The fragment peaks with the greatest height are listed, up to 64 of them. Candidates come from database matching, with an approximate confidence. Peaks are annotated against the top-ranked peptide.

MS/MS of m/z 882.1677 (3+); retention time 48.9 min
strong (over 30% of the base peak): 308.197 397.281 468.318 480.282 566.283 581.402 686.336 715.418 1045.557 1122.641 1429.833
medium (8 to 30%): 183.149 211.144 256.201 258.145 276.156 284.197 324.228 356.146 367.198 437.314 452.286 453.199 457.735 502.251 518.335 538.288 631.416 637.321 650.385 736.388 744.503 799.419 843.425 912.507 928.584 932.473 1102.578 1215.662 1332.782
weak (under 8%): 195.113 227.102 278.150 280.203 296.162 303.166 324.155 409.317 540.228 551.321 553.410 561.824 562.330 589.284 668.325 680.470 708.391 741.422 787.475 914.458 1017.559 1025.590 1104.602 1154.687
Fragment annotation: 258.145 (y2-H2O); 276.156 (y2); 278.150 (int(PPT-H2O)); 296.162 (int(PPT)); 308.197 (int(IPP)); 324.155 (int(PPE)); 324.228 (int(IPL)); 356.146 (int(PEE)); 367.198 (int(PPTA)); 437.314 (int(IPLL)); 453.199 (int(PPEE)); 480.282 (int(PPTAI)); 502.251 (y4); 518.335 (int(PPIPL)); 540.228 (int(PSPEE)); 561.824 (y10(2+)); 562.330 (y10(2+)+i); 566.283 (int(PPEEI)); 589.284 (y5); 631.416 (int(PPIPLL)); 668.325 (y6-H2O); 686.336 (y6); 708.391 (a7); 715.418 (y13(2+)); 736.388 (b7); 799.419 (y7); 912.507 (y8); 1025.590 (y9); 1102.578 (b11); 1122.641 (y10); 1215.662 (b12); 1332.782 (y12); 1429.833 (y13)
Top candidate: AVPPEEIPPTAIPPIPLLLPSPEEK
Reliability: very strong
Competing matches: none found
PTMs: none; Molecular formula: C125H202N26O36; Precursor mass error: +1.4 ppm; Backbone bonds with an ion: 12 of 24; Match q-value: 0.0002; Protein: Titin (A0A480SN35); Location: 4418-4442; Stretches of unproven order: A1-I7, P8-A11, P14-I15, P22-E23, E24-K25

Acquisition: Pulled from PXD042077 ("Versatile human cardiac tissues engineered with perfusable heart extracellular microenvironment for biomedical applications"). Organism: Sus scrofa domesticus. Conditions of this sample: material: decellularized heart extracellular matrix hydrogel. Digest: trypsin. Instrument and fragmentation method: Q Exactive HF, HCD.